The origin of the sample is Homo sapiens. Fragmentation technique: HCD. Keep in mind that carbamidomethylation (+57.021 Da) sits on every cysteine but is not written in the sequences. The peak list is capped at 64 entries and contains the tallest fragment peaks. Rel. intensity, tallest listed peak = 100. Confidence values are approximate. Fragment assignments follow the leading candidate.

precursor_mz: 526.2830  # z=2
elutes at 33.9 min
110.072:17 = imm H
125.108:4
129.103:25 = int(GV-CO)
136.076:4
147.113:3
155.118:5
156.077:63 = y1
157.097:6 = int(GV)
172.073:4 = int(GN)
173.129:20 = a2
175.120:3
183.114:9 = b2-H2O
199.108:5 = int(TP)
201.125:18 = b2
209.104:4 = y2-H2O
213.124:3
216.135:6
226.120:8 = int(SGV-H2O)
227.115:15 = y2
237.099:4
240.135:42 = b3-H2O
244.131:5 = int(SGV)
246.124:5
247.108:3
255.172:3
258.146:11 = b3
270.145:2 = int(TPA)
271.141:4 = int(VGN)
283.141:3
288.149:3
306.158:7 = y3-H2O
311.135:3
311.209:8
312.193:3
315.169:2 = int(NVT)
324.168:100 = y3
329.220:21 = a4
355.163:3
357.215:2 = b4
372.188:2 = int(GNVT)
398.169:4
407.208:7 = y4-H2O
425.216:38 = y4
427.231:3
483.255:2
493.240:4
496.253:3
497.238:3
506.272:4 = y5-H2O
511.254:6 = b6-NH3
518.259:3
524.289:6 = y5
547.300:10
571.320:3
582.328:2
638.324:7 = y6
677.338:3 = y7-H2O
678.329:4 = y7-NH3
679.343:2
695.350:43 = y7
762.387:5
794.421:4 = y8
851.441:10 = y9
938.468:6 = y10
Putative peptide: LSGVGNVTPAH (high)
Chemical formula: C45H74N14O15; Monoisotopic mass: 1050.5458 Da; Matched intensity: 83%; Source protein: Chymotrypsin-like protease CTRL-1 (CTRL, P40313); Residues: 163-173; Precursor neutral mass: 1050.551 Da; Order not shown by the fragments: none